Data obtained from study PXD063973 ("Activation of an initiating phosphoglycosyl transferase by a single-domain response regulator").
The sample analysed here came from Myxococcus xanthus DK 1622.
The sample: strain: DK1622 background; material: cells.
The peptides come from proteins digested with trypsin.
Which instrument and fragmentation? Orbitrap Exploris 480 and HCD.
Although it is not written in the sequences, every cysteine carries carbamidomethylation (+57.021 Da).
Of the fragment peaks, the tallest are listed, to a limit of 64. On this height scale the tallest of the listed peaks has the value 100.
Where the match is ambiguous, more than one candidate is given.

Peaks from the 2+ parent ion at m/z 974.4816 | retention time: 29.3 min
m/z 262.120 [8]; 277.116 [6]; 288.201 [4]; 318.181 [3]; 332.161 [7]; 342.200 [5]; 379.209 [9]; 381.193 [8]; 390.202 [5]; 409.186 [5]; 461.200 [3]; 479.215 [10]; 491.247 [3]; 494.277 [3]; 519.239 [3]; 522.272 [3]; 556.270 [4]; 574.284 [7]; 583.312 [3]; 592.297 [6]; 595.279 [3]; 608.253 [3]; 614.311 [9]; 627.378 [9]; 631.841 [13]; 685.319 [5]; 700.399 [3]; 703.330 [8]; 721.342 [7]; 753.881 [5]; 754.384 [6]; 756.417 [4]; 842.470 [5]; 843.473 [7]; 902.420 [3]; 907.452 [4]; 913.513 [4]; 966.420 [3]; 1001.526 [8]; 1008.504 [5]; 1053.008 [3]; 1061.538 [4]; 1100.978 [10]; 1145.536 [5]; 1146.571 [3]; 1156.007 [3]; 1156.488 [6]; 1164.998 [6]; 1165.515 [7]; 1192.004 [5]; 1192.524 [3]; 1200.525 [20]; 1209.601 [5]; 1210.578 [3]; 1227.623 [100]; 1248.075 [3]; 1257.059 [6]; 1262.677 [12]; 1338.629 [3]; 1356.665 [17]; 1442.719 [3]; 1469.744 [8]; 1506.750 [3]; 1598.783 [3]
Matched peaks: 288.201 is y2 +LR, 627.378 is y5 +PIE, 756.417 is y6 +E, 843.473 is y7 +S, 1001.526 is y9 +GT, 1227.623 is y11 +PE, 614.311 is y11++, 1356.665 is y12 +E, 1469.744 is y13 +L, 1598.783 is y14 +E, 479.215 is b4, 592.297 is b5 +L, 721.342 is b6 +E, 1192.524 is b11, 1209.601 is y11-H2O, 1210.578 is y11-NH3, 1338.629 is y12-H2O, 332.161 is b3-H2O, 461.200 is b4-H2O, 574.284 is b5-H2O, 703.330 is b6-H2O, 277.116 is internal FE, 390.202 is internal FEL, 491.247 is internal TFEL
Best hit: TTFELEPEGTSEPIELR
Certainty: confident
Chemical formula: C85H134N20O32; Monoisotopic mass: 1946.9473 Da; Share of listed intensity explained: 53%; Cleavages seen: 9 of 16; Source protein: Periplasmic glucans biosynthesis protein MdoG (mdoG, Q1D9R8); Position in protein: 493-509; Species: Myxococcus xanthus; Residues the ladder does not order: T1-F3, P7-E8, G9-T10, P13-E15, L16-R17